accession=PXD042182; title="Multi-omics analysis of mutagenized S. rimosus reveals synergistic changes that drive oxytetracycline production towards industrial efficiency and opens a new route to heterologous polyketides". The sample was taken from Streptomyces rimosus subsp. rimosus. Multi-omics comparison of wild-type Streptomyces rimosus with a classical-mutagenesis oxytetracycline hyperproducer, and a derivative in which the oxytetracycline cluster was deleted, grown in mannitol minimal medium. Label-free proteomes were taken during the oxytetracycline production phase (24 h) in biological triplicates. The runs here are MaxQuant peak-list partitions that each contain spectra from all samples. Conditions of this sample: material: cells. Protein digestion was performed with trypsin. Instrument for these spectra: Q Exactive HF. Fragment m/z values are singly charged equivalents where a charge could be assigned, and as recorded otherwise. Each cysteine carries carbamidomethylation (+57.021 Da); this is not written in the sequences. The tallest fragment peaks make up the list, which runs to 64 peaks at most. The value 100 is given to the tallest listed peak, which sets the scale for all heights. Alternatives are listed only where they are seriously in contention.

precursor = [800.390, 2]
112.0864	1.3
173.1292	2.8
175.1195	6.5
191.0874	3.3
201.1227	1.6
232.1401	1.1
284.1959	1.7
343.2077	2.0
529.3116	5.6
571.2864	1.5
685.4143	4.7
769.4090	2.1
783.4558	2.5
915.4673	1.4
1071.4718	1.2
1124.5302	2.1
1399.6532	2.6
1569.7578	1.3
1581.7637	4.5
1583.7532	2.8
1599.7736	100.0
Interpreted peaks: y1+ +R (175.1195) | y2+ +G (232.1401) | y5+ +PSI (529.3116) | y6+ +R (685.4143) | y8+ +DD (915.4673) | y10++ +PE (571.2864) | y13+ +GNS (1399.6532) | b2+ +SI (201.1227) | b10+ (1071.4718) | y10-NH3+ (1124.5302) | a2+ (173.1292) | parent+ (1599.7736) | immonium R-NH3 (112.0864)
Putative peptide: SIGNSPEDDRPSIGR 99%
Mods: none; Calculated mass: 1598.7649 Da; Matched intensity: 87%; Backbone bonds with an ion: 7 of 14; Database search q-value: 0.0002; From protein: Cytoskeletal protein RodZ (SRIMR7_10455, A0ABY3YX31); Location: 2-16; Taxon: Streptomyces rimosus; Precursor neutral mass: 1598.765 Da; Order taken from the database: S1-I2, G3-S5, P6-E7, P11-I13